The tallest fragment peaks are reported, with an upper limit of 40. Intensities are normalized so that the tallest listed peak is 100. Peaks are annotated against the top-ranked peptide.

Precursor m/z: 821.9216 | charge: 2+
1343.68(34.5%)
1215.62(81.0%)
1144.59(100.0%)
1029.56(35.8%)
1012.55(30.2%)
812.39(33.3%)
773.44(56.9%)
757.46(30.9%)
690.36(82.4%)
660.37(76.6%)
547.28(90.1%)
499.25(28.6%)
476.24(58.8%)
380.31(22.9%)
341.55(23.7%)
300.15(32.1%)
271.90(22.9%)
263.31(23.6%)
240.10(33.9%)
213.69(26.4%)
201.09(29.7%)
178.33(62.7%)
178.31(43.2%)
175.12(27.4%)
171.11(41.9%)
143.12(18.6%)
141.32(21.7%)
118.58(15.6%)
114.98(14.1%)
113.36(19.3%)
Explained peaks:
| m/z | ion |
|---|---|
| 143.12 | a2 |
| 171.11 | b2 |
| 201.09 | int AE |
| 300.15 | b3 |
| 476.24 | y4 |
| 499.25 | b5 |
| 547.28 | y5 |
| 660.37 | y6 |
| 773.44 | y7 |
| 1012.55 | y9-NH3 |
| 1029.56 | y9 |
| 1144.59 | y10 |
| 1215.62 | y11 |
| 1343.68 | y12 |
Peptide candidates: {"VAEQADQQLLANSQK": 0.99}
Modifications: none
Elemental formula: C68H115N21O26
Intensity explained: 59%
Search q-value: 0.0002
Precursor neutral mass: 1641.829 Da
Order not fixed by the main ion series: V1-A2, N12-K15

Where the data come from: The study's record names Yarrowia lipolytica and Rhodotorula toruloides. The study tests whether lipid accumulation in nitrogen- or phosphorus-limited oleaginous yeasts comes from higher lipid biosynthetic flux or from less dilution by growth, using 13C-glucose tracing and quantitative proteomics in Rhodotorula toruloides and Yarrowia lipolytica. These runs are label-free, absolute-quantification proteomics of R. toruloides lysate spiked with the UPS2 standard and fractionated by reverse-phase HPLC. Experimental condition: strain: IFO0880; material: cells; method: label-free data-dependent acquisition, Orbitrap Fusion Lumos. The proteins underwent trypsin digestion. Acquired with HCD fragmentation.